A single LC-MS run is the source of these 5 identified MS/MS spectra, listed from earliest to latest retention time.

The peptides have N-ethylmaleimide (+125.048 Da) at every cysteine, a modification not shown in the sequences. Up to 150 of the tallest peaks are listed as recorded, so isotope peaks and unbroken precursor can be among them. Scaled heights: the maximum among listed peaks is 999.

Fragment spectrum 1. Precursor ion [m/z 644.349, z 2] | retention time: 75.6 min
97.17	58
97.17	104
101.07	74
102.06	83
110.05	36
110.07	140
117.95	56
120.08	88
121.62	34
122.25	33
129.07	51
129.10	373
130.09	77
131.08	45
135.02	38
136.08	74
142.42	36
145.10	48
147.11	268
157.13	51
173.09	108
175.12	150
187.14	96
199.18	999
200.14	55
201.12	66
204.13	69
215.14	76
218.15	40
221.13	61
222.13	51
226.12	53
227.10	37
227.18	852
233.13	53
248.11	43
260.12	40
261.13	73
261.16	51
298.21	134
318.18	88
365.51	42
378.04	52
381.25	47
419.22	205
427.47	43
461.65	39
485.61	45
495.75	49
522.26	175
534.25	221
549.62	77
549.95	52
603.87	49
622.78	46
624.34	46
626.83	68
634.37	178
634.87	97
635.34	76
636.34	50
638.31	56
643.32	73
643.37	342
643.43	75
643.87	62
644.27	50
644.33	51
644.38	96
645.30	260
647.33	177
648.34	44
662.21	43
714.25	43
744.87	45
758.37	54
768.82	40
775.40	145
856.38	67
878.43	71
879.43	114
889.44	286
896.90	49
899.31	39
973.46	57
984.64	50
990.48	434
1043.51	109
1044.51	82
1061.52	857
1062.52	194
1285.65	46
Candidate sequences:
  LLATNQIDTGNK: very high
Modifications: none | Chemical formula: C54H94N16O20 | Calculated monoisotopic mass: 1286.6830 Da
Annotated peaks: 199.18 -> a2 | 1061.52 -> y10 | 227.18 -> b2 | 990.48 -> y9 | 129.10 -> y1-18 | 889.44 -> y8 | 147.11 -> y1 | 534.25 -> y5 | 419.22 -> y4 | 1062.52 -> y10 isotope | 647.33 -> y6 | 522.26 -> y10-18^2 | 775.40 -> y7 | 298.21 -> b3 | 1043.51 -> y10-18 | 173.09 -> int(AT) | 318.18 -> y3 | 1044.51 -> y10-18 isotope | 130.09 -> y1-17 | 635.34 -> p-18^2 | 101.07 -> imm Q | 973.46 -> y9-17 | 758.37 -> y7-17 | 261.16 -> y2 | 495.75 -> y9^2 | 145.10 -> int(AT-28) | 381.25 -> b4-18 | 624.34 -> b6-17 | 648.34 -> y6 isotope

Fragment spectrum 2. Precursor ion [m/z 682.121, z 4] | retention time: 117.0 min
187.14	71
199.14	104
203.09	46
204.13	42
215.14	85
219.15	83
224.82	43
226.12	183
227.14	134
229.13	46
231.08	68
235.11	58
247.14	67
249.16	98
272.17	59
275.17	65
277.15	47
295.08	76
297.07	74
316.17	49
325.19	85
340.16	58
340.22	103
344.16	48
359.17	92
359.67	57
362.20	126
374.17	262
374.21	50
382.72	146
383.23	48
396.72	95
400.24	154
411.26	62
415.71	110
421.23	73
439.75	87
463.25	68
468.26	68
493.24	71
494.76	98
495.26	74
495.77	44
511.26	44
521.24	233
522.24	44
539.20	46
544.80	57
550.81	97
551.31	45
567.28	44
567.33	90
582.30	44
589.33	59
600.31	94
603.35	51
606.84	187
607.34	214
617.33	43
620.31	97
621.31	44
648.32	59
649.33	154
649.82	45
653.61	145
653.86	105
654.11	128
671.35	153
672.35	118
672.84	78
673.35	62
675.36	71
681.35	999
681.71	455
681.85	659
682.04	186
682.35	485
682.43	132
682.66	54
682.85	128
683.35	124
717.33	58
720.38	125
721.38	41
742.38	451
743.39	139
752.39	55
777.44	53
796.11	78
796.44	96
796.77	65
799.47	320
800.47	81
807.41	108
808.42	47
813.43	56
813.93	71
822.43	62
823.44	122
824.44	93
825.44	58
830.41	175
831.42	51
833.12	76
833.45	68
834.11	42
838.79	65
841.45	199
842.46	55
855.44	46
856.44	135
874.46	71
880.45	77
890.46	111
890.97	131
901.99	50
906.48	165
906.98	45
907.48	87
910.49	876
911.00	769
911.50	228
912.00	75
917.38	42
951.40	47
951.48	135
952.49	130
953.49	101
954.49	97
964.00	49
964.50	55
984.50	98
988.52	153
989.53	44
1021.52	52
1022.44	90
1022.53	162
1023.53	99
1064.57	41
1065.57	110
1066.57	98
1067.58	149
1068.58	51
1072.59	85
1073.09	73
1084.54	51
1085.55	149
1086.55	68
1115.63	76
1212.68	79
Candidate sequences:
  GGPQGGKPAGVPSRPPNAPGFPVQISQK: high
Modifications: none | Chemical formula: C121H193N37O35 | Calculated monoisotopic mass: 2724.4460 Da
Annotated peaks: 910.49 -> y17^2 | 911.00 -> y17^2 isotope | 799.47 -> y7 | 911.50 -> y17^2 2nd isotope | 226.12 -> int(PAG) | 906.48 -> b11 | 400.24 -> y7^2 | 653.61 -> y26^4 | 890.97 -> b20^2 isotope | 654.11 -> y26^4 2nd isotope | 362.20 -> y3 | 890.46 -> b20^2 | 807.41 -> b10 | 653.86 -> y26^4 isotope | 550.81 -> y10^2 | 796.44 -> y24^3 isotope | 907.48 -> b11 isotope | 1072.59 -> y21^2 | 325.19 -> int(PVQ) | 800.47 -> y7 isotope | 796.11 -> y24^3 | 912.00 -> y17^2 3rd isotope | 1073.09 -> y21^2 isotope | 813.93 -> b18^2 isotope | 468.26 -> int(PQGGK) | 838.79 -> y25^3 | 275.17 -> y2 | 796.77 -> y24^3 2nd isotope | 340.16 -> b4 | 813.43 -> b18^2 | 964.50 -> b21^2 isotope | 603.35 -> y5 | 901.99 -> y17-17^2 | 964.00 -> b21^2 | 808.42 -> b10 isotope | 551.31 -> y10^2 isotope | 582.30 -> b7

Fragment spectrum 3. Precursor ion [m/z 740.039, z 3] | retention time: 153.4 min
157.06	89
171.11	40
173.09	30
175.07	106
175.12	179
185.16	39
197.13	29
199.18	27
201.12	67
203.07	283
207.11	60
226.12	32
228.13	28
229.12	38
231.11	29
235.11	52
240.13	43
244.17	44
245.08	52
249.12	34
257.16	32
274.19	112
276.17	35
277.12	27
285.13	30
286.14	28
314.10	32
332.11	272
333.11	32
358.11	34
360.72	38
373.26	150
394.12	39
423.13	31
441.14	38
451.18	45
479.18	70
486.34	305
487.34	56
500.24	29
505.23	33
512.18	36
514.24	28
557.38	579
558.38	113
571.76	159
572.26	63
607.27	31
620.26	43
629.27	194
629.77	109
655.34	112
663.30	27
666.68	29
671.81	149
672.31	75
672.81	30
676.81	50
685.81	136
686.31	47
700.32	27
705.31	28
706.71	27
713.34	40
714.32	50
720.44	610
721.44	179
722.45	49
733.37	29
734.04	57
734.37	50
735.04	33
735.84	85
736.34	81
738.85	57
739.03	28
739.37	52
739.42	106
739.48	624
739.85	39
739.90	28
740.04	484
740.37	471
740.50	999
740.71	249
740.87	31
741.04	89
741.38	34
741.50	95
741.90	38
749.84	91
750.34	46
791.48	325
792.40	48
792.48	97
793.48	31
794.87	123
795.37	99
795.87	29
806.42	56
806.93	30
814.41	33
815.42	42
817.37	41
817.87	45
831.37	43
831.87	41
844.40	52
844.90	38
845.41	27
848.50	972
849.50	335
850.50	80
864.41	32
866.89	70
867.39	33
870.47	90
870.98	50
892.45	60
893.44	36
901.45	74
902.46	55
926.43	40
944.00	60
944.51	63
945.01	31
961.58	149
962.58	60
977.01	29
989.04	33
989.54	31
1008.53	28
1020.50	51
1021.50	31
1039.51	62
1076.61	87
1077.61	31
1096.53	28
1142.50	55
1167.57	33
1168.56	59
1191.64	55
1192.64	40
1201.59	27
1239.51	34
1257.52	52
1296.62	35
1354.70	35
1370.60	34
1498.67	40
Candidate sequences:
  SDEFKEKYDDLGAYAIVVR: very high
Modifications: none | Chemical formula: C100H152N24O33 | Calculated monoisotopic mass: 2217.0954 Da
Annotated peaks: 848.50 -> y8 | 720.44 -> y6 | 557.38 -> y5 | 740.04 -> p^3 | 740.37 -> p^3 isotope | 849.50 -> y8 isotope | 791.48 -> y7 | 486.34 -> y4 | 203.07 -> b2 | 332.11 -> b3 | 740.71 -> p^3 2nd isotope | 629.27 -> b10^2 | 175.12 -> y1 | 721.44 -> y6 isotope | 571.76 -> b9^2 | 373.26 -> y3 | 961.58 -> y9 | 685.81 -> b11^2 | 558.38 -> y5 isotope | 274.19 -> y2 | 629.77 -> b10^2 isotope | 175.07 -> a2 | 792.48 -> y7 isotope | 749.84 -> b13^2 | 870.47 -> y15^2 | 741.04 -> p^3 3rd isotope | 1076.61 -> y10 | 850.50 -> y8 2nd isotope | 479.18 -> b4 | 866.89 -> b15^2 | 201.12 -> int(DL-28) | 572.26 -> b9^2 isotope | 944.51 -> y16^2 isotope | 944.00 -> y16^2 | 207.11 -> int(AY-28) | 962.58 -> y9 isotope | 734.04 -> p-18^3 | 806.42 -> y14^2 | 487.34 -> y4 isotope | 1142.50 -> b9 | 1191.64 -> y11 | 235.11 -> int(AY) | 245.08 -> int(DE) | 1257.52 -> b10 | 870.98 -> y15^2 isotope | 676.81 -> b11-18^2 | 714.32 -> b12^2 | 734.37 -> p-18^3 isotope | 722.45 -> y6 2nd isotope | 686.31 -> b11^2 isotope | 750.34 -> b13^2 isotope | 451.18 -> a4 | 620.26 -> b10-18^2 | 831.37 -> b14^2 | 831.87 -> b14^2 isotope | 171.11 -> int(LG) | 1192.64 -> y11 isotope | 1498.67 -> b13 | 394.12 -> int(YDD) | 360.72 -> y6^2 | 229.12 -> int(DL) | 741.90 -> y13^2 | 1354.70 -> y12 | 276.17 -> int(FK) | 249.12 -> int(EF-28) | 1239.51 -> b10-18 | 1370.60 -> b11 | 505.23 -> b8-18^2 | 867.39 -> b15^2 isotope | 864.41 -> b7 | 333.11 -> b3 isotope | 257.16 -> y2-17 | 314.10 -> b3-18 | 607.27 -> b5 | 945.01 -> y16^2 2nd isotope | 1077.61 -> y10 isotope | 793.48 -> y7 2nd isotope | 806.93 -> y14^2 isotope | 1008.53 -> y17^2 | 514.24 -> b8^2 | 705.31 -> b12-18^2 | 286.14 -> int(DLG) | 277.12 -> int(EF)

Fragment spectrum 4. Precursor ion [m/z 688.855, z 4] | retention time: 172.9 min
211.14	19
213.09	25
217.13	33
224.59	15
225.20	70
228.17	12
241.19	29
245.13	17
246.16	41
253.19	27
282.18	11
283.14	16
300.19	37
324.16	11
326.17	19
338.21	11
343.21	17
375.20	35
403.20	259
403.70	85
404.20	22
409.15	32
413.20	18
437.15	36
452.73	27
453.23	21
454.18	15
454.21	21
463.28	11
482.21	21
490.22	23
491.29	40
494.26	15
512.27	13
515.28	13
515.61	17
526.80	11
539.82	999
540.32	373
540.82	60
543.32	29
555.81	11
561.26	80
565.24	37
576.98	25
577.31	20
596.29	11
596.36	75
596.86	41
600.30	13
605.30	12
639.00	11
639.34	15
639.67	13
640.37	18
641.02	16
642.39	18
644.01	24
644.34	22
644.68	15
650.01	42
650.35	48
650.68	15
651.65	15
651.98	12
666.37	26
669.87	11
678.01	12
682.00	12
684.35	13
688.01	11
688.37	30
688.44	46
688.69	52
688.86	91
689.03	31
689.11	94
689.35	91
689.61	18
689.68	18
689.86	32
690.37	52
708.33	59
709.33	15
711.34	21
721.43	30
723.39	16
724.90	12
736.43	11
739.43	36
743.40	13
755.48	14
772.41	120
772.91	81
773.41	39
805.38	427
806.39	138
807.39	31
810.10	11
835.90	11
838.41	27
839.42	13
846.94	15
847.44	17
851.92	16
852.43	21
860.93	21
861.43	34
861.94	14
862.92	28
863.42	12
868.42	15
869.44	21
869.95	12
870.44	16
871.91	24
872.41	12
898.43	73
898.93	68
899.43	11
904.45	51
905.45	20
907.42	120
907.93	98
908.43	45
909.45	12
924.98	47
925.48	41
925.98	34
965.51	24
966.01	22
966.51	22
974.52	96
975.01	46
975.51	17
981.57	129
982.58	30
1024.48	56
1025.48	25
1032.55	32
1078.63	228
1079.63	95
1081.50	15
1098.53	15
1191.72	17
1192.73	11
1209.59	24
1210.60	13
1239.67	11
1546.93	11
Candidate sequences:
  CPGVKLDADGKPDLSVKVPFADEAR: very high
Modifications: only the fixed ones | Chemical formula: C121H194N32O39S | Calculated monoisotopic mass: 2751.3902 Da
Annotated peaks: 805.38 -> y7 | 403.20 -> y7^2 | 806.39 -> y7 isotope | 772.41 -> y14^2 | 974.52 -> b18^2 | 689.11 -> p^4 isotope | 689.35 -> p^4 2nd isotope | 688.86 -> p^4 | 403.70 -> y7^2 isotope | 772.91 -> y14^2 isotope | 561.26 -> y5 | 708.33 -> y6 | 1024.48 -> b9 | 904.45 -> y8 | 650.35 -> b18^3 isotope | 924.98 -> b17^2 | 975.01 -> b18^2 isotope | 650.01 -> b18^3 | 246.16 -> y2 | 925.48 -> b17^2 isotope | 773.41 -> y14^2 2nd isotope | 375.20 -> y3 | 861.43 -> b16^2 isotope | 925.98 -> b17^2 2nd isotope | 1032.55 -> y9 | 807.39 -> y7 2nd isotope | 838.41 -> b7 | 452.73 -> y8^2 | 666.37 -> y12^2 | 1025.48 -> b9 isotope | 576.98 -> y16^3 | 1209.59 -> b11 | 965.51 -> b18-18^2 | 490.22 -> y4 | 966.01 -> b18-18^2 isotope | 404.20 -> y7^2 2nd isotope | 966.51 -> b18-18^2 2nd isotope | 454.21 -> a4 | 860.93 -> b16^2 | 852.43 -> b16-17^2 | 453.23 -> y8^2 isotope | 482.21 -> b4 | 711.34 -> b13^2 | 577.31 -> y16^3 isotope | 905.45 -> y8 isotope | 326.17 -> int(PDL) | 689.61 -> p^4 3rd isotope | 640.37 -> int(PDLSVK) | 413.20 -> int(PDLS) | 975.51 -> b18^2 2nd isotope | 515.61 -> y14^3 isotope | 723.39 -> b6 | 851.92 -> b16-18^2 | 639.34 -> y18^3 isotope | 1081.50 -> b10 | 709.33 -> y6 isotope | 650.68 -> b18^3 2nd isotope | 861.94 -> b16^2 2nd isotope | 839.42 -> b7 isotope | 515.28 -> y14^3 | 639.67 -> y18^3 2nd isotope | 684.35 -> p-18^4 | 512.27 -> int(PDLSV) | 1210.60 -> b11 isotope | 909.45 -> b8 | 605.30 -> b11^2 | 639.00 -> y18^3 | 596.29 -> b11-18^2
Another precursor seems to contribute: SVLPPELVSLPAR (2+, m/z 689.41): 300.19 -> b3 | 343.21 -> y3 | 543.32 -> y5 | 642.39 -> y6 | 736.43 -> b7 | 755.48 -> y7 | 981.57 -> y9 | 1078.63 -> y10

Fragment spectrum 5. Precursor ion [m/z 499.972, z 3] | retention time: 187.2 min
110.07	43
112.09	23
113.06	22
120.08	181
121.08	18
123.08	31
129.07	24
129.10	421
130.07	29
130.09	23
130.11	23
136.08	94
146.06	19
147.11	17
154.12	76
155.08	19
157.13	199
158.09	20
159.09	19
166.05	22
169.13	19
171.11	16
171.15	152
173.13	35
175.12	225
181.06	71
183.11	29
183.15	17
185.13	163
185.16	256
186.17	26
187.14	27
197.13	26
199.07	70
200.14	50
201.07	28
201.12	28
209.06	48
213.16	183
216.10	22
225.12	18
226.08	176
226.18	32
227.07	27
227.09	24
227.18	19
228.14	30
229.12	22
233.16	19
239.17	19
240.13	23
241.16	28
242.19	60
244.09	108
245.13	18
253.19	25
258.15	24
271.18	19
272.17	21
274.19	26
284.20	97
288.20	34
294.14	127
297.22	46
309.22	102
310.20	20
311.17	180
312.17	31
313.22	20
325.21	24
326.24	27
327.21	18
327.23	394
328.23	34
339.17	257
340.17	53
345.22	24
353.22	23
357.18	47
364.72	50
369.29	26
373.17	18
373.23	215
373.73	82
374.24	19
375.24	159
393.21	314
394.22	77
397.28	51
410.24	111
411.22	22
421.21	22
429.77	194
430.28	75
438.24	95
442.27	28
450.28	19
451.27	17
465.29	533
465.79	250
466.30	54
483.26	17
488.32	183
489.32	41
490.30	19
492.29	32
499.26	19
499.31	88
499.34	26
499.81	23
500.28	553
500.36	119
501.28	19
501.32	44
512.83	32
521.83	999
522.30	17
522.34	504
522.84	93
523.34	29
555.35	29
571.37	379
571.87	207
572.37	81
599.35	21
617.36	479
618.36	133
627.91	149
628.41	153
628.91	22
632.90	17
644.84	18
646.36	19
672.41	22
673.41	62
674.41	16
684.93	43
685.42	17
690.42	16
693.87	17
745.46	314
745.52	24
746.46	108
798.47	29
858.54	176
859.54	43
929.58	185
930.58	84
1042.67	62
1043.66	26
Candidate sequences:
  ENLVIALKELSIR: very high
Modifications: none | Chemical formula: C67H120N18O20 | Calculated monoisotopic mass: 1496.8926 Da
Annotated peaks: 521.83 -> y9^2 | 465.29 -> y8^2 | 522.34 -> y9^2 isotope | 617.36 -> y5 | 571.37 -> y10^2 | 745.46 -> y6 | 339.17 -> b3-18 | 185.16 -> int(LV-28) | 465.79 -> y8^2 isotope | 175.12 -> y1 | 373.23 -> y6^2 | 571.87 -> y10^2 isotope | 157.13 -> int(IA-28) | 429.77 -> y7^2 | 929.58 -> y8 | 213.16 -> int(LV) | 488.32 -> y4 | 226.08 -> b2-18 | 858.54 -> y7 | 185.13 -> int(IA) | 375.24 -> y3 | 628.41 -> y11^2 isotope | 627.91 -> y11^2 | 618.36 -> y5 isotope | 244.09 -> b2 | 746.46 -> y6 isotope | 284.20 -> int(VIA) | 438.24 -> b4-18 | 522.84 -> y9^2 2nd isotope | 930.58 -> y8 isotope | 373.73 -> y6^2 isotope | 572.37 -> y10^2 2nd isotope | 430.28 -> y7^2 isotope | 1042.67 -> y9 | 242.19 -> int(LK) | 466.30 -> y8^2 2nd isotope | 340.17 -> b3-18 isotope | 397.28 -> int(LVIA) | 200.14 -> int(NL-28) | 364.72 -> y6-17^2 | 357.18 -> b3 | 684.93 -> y12^2 | 859.54 -> y7 isotope | 489.32 -> y4 isotope | 173.13 -> int(LS-28) | 288.20 -> y2 | 512.83 -> y9-18^2 | 228.14 -> int(NL) | 523.34 -> y9^2 3rd isotope | 183.11 -> int(LS-18) | 442.27 -> int(ALKE) | 201.12 -> int(LS) | 326.24 -> int(LVI) | 227.07 -> b2-17 | 186.17 -> int(LV-28) isotope | 1043.66 -> y9 isotope | 258.15 -> int(KE) | 227.09 -> b2-18 isotope | 112.09 -> imm R-17 | 240.13 -> int(KE-18) | 628.91 -> y11^2 2nd isotope | 216.10 -> a2 | 599.35 -> y5-18 | 158.09 -> y1-17 | 313.22 -> int(ALK) | 374.24 -> y6^2 2nd isotope | 271.18 -> y2-17

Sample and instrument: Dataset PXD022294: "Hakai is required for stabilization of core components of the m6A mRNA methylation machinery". The sample material stems from Drosophila melanogaster. Sample details: strain: S2R+; material: cells; genotype: control knockdown (lacZ dsRNA). enzyme=trypsin. The fragmentation method was HCD, and the measurements were made on Q Exactive Plus.